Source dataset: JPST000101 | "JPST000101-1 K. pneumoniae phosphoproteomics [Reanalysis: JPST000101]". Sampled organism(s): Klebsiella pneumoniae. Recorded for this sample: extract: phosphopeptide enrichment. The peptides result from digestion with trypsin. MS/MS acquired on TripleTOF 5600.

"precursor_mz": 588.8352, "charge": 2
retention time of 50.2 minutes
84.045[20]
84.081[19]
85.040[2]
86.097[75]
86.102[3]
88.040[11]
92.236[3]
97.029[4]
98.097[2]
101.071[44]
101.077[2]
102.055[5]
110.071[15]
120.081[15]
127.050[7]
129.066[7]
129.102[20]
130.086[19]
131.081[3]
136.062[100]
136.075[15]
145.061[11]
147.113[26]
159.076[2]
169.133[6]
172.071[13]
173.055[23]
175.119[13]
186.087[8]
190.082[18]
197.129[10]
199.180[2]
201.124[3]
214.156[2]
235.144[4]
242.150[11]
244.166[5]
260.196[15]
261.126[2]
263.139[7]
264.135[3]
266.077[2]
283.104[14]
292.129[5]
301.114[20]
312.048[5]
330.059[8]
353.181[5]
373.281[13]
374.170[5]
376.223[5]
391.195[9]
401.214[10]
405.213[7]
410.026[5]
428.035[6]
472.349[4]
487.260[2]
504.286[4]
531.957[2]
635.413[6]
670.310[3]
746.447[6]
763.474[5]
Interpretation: DGQIQYVLLK, secure
Mods: none | Formula: C54H89N13O16 | Error: +0.7 ppm | Bonds covered: 8 of 9 | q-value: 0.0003 | Precursor neutral mass: 1175.656 Da | Order not fixed by the main ion series: D1-G2
Labelled peaks: 86.097 immonium L/I | 101.071 immonium Q | 147.113 y1 | 173.055 b2 | 84.045 immonium Q-17 | 301.114 b3 | 129.102 y1-18 | 130.086 y1-17 | 84.081 immonium K-17 | 136.075 immonium Y | 260.196 y2 | 283.104 b3-18 | 373.281 y3 | 88.040 a1 | 145.061 a2 | 391.195 int QYV | 405.213 int IQY | 635.413 y5 | 746.447 y6-17 | 376.223 int YVL | 763.474 y6 | 472.349 y4